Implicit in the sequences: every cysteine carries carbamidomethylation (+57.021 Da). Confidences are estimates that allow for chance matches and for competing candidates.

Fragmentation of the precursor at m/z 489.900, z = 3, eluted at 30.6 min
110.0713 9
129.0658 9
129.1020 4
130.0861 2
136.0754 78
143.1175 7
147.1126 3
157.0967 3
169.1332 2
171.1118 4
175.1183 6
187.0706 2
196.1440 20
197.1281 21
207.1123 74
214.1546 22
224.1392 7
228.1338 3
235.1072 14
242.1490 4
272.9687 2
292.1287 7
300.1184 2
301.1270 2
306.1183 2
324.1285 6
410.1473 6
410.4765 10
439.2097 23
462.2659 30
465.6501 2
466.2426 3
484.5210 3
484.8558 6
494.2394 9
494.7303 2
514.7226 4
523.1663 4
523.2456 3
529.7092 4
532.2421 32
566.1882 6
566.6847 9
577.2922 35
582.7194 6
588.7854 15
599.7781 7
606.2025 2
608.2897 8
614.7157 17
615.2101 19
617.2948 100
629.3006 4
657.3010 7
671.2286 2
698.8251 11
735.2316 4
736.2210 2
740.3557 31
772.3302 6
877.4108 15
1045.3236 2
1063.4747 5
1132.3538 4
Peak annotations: y1+ 175.1183, y4+ 462.2659, y5+ 577.2922, y6+ 740.3557, y7+ 877.4108, y7++ 439.2097, y9+ 1063.4747, y9++ 532.2421, y10++ 588.7854, y11++ 617.2948, y12++ 698.8251, b2+ 235.1072, b3+ 292.1287, y8-H2O++ 494.7303, y11-H2O++ 608.2897, a2+ 207.1123, GL-CO internal 143.1175, GL internal 171.1118, GE internal 187.0706, GLG internal 228.1338, HY internal 301.1270, GEH-H2O internal 306.1183, GEH internal 324.1285, Imm-H 110.0713, Imm-Y 136.0754
Candidate: AYGLGEHYN[+0.9840]SVTR
Probability: 0.99
Competing matches: nothing close
Calculated mass: 1466.6790 Da | Protein match: Deubiquitinase OTUD6B (OTUD6B, Q8N6M0) | Location: 271-283 | Protein's organism: Homo sapiens | Order not fixed by the main ion series: G5-E6, S10-T12

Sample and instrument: Biological source: Homo sapiens. The experiment used HCD for fragmentation.